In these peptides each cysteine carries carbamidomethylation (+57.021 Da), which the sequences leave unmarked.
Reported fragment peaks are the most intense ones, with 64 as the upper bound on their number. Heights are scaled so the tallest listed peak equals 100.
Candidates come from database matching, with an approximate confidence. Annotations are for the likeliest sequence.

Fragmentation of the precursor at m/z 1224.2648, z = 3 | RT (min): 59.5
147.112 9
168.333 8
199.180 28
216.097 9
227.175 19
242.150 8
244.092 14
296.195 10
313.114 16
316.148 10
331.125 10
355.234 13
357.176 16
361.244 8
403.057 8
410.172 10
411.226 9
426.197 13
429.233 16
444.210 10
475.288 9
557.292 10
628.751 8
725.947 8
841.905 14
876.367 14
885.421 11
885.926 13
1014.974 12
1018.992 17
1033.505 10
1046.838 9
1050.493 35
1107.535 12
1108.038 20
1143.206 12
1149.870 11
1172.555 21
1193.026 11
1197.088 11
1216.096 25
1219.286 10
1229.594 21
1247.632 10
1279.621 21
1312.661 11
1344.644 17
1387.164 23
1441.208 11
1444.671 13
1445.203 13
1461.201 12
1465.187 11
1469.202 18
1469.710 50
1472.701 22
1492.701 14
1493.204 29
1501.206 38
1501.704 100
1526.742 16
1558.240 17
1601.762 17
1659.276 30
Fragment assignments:
- y1, 147.112
- y3, 361.244
- y4, 475.288
- y14++, 841.905
- y15++, 885.421
- y17++, 1014.974
- y18++, 1050.493
- y20++, 1172.555
- y22++, 1279.621
- y24++, 1387.164
- y26++, 1472.701
- y27++, 1501.206
- b2, 227.175
- b3, 355.234
- b5, 557.292
- y27-CH4SO++, 1469.202
- y27-NH3++, 1492.701
- b25-H2O++, 1344.644
- a2, 199.180
- internal QDS-H2O, 313.114
- internal DSL, 316.148
- internal QDS, 331.125
- internal LQD, 357.176
- internal LQDS, 444.210
- y15++ M+1, 885.926
- y27-CH4SO++ M+1, 1469.710
- y27-NH3++ M+1, 1493.204
- y27++ M+1, 1501.704
Match: LLQDSLGGNSQTIMIACVSPSDRDFM(ox)ETLNTLK, high
Theoretical neutral mass: 3669.7688 Da; Error: +1.0 ppm; Cleavages seen: 15 of 32; Neutral mass: 3669.773 Da

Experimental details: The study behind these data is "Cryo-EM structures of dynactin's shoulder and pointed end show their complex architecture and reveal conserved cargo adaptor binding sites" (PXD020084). Derived from Homo sapiens. Sample conditions: run type: fraction series; material: purified dynactin complex from brain; treatment: BS3 crosslinking; dose: 1.5 mM BS3; time: 2 hours crosslinking at 4 °C; extract: peptide size exclusion crosslink enrichment; fraction: SEC fraction 9. The digestion used trypsin. Mass spectrometer: Orbitrap Fusion Lumos.